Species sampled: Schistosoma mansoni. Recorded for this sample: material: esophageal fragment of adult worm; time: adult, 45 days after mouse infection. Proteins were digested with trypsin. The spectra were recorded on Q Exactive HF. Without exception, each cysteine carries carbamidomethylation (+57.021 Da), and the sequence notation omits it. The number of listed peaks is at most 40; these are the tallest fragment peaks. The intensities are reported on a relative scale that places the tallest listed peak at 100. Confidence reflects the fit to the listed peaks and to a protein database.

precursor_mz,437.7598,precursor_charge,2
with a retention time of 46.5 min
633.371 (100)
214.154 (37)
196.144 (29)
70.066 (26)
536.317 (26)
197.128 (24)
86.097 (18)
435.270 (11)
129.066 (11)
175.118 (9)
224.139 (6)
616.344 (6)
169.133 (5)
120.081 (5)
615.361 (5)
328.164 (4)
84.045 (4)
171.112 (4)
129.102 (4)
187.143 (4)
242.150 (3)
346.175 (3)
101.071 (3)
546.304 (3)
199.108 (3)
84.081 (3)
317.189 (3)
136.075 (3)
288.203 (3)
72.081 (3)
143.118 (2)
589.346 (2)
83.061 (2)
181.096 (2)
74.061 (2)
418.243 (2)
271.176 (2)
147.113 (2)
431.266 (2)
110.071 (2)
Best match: QIPTFIR (99%)
Mods: none; Chemical formula: C41H67N11O10; Calculated monoisotopic mass: 873.5072 Da; Precursor error: -2.5 ppm; Intensity explained: 74%; Observed mass: 873.505 Da; Order not shown by the fragments: Q1-I2
Peak assignments:
70.066	P immonium
74.061	T immonium
84.045	Q-NH3 immonium
86.097	L/I immonium
101.071	a1
120.081	F immonium
171.112	internal PT-CO
175.118	y1
181.096	internal PT-H2O
199.108	internal PT
214.154	a2
224.139	b2-H2O
242.150	b2
271.176	y2-NH3
288.203	y2
317.189	y5++
328.164	internal PTF-H2O
346.175	internal PTF
418.243	y3-NH3
435.270	y3
536.317	y4
615.361	y5-H2O
616.344	y5-NH3
633.371	y5